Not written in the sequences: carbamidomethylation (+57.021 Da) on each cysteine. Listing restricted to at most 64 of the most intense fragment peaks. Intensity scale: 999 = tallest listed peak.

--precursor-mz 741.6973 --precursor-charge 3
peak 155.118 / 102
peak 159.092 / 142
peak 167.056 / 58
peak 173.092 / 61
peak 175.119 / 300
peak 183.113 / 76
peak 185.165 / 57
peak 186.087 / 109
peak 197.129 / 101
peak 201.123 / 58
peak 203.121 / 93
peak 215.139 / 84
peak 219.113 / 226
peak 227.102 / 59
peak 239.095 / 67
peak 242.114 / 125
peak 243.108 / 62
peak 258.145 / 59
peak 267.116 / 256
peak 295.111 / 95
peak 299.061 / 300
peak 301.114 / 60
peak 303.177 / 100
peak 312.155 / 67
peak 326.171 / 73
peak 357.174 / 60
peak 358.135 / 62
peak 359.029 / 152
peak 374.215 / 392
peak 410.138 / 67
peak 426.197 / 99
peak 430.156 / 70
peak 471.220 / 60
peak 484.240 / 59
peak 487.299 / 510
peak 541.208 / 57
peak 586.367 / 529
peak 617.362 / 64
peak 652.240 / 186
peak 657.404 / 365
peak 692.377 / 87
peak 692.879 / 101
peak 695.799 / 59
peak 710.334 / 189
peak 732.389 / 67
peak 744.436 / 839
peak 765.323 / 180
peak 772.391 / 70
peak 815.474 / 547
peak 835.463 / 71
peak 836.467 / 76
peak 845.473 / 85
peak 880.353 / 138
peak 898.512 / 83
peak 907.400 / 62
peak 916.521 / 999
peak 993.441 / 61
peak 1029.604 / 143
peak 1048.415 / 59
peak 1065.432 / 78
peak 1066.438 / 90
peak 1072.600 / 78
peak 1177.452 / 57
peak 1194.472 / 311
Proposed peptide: YMDGGQIDGQEITASAVLAQR (very high)
Mods: none | Calculated mass: 2222.0637 Da | Mass error: +2.8 ppm | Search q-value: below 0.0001 | Protein match: RRM domain-containing protein (LOC127357173, A0A8P4G7N2) | Residues: 195-215 | Observed mass: 2222.070 Da | Order taken from the database: Y1-M2, G4-Q6, G9-Q10
Peaks accounted for: 175.119 y(1), 303.177 y(2), 374.215 y(3), 487.299 y(4), 586.367 y(5), 657.404 y(6), 744.436 y(7), 815.474 y(8), 916.521 y(9), 1029.604 y(10), 295.111 b(2), 410.138 b(3), 652.240 b(6), 765.323 b(7), 880.353 b(8), 1065.432 b(10), 1194.472 b(11), 898.512 y(9)-H2O, 1177.452 b(11)-NH3, 267.116 a(2), 173.092 int. TA, 186.087 int. GQ, 197.129 int. IT-H2O, 215.139 int. IT, 243.108 int. GGQ, 258.145 int. SAV, 301.114 int. DGQ, 357.174 int. QID, 358.135 int. DGGQ, 430.156 int. DGQE, 1066.438 b(10) isotope

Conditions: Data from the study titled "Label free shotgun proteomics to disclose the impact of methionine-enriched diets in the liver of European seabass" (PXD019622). The sample was prepared from Dicentrarchus labrax. Recorded for this sample: material: liver; time: 85 days of feeding. enzyme=trypsin. The instrument in this experiment was Q Exactive.